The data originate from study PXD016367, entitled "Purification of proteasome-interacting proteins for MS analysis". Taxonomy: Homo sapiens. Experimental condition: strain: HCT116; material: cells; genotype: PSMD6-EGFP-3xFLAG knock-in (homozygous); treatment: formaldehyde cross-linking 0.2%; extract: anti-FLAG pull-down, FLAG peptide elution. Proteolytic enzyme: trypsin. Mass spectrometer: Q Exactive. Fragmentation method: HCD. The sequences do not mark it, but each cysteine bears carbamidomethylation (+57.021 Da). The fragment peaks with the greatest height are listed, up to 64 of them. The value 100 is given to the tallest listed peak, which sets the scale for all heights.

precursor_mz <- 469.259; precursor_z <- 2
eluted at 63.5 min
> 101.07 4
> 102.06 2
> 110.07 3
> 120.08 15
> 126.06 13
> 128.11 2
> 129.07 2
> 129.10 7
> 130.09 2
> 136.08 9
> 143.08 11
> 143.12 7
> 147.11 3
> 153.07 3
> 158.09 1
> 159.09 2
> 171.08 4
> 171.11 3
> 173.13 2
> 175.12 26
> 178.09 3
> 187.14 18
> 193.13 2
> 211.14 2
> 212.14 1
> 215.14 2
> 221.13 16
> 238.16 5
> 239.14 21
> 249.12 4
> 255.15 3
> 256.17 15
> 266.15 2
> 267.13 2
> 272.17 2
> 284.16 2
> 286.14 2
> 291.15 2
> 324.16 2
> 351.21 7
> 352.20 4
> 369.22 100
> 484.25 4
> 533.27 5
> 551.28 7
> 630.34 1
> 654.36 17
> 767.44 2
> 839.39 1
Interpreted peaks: 369.22 [y3], 175.12 [y1], 654.36 [y6], 256.17 [a2], 143.08 [a1], 143.12 [internal IG-CO], 551.28 [b5-H2O], 351.21 [y3-H2O], 352.20 [y3-NH3], 171.08 [b1], 484.25 [y4], 101.07 [Imm-Q], 171.11 [internal IG], 255.15 [y2-NH3], 284.16 [b2], 272.17 [y2], 267.13 [b2-NH3], 266.15 [b2-H2O], 324.16 [b3-NH3], 767.44 [y7], 286.14 [internal GID], 158.09 [y1-NH3]
Interpretation: (ac)-QIGIDPPR
Confidence in the match: 0.85
PTMs: acetylation on the N-terminus | Elemental formula: C41H68N12O13 | Calculated mass: 936.5029 Da | Backbone bonds with an ion: 6 of 7 | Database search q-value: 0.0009 | Organism: Homo sapiens | Neutral mass: 936.503 Da | Order not fixed by the main ion series: G3-I4